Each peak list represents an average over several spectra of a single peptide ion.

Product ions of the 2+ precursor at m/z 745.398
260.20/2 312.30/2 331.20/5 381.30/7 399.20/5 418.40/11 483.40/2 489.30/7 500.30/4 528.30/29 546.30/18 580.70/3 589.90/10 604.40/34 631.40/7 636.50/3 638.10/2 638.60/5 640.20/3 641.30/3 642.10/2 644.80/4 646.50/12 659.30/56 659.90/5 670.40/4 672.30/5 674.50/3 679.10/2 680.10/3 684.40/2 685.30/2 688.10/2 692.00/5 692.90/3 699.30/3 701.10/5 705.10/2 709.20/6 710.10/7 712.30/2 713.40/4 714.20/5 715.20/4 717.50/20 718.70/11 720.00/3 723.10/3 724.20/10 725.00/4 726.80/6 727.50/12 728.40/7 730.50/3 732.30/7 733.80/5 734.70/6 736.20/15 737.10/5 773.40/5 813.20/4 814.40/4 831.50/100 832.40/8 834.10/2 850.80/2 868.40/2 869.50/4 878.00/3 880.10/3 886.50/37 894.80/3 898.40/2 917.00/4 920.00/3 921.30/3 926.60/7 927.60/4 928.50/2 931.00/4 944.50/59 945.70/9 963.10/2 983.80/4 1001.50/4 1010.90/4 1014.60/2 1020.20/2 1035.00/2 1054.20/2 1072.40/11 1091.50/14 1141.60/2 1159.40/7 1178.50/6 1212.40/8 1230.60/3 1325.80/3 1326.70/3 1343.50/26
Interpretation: Q(-17.03)SLSFINLDASALK
ID confidence: 0.99
Elemental formula: C67H108N16O22 | Monoisotopic mass: 1488.7824 Da | Matched intensity: 66% | Protein's organism: Schizosaccharomyces pombe | Order taken from the database: Q1-S2
Assigned peaks:
y2+	260.20
b3+	312.30
y3+	331.20
b4-H2O+	381.30
b4+	399.20
y4+	418.40
y5+	489.30
b5-H2O+	528.30
b5+	546.30
y11++	589.90
y6+	604.40
a6+	631.40
b6-H2O+	641.30
y12++	646.50
b6+	659.30
y7+	717.50
p-H2O++	736.20
b7+	773.40
y8-NH3+	814.40
y8+	831.50
y8+ iso1	832.40
b8-H2O+	868.40
b8-NH3+	869.50
b8+	886.50
y9-H2O+	926.60
y9+	944.50
b9+	1001.50
b10+	1072.40
y10+	1091.50
b11-H2O+	1141.60
b12+	1230.60
b13-H2O+	1325.80
b13+	1343.50

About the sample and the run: Taxon: Schizosaccharomyces pombe. Peptide fragmentation: CID. Low-resolution MS/MS; allow 0.5 m/z on fragment masses.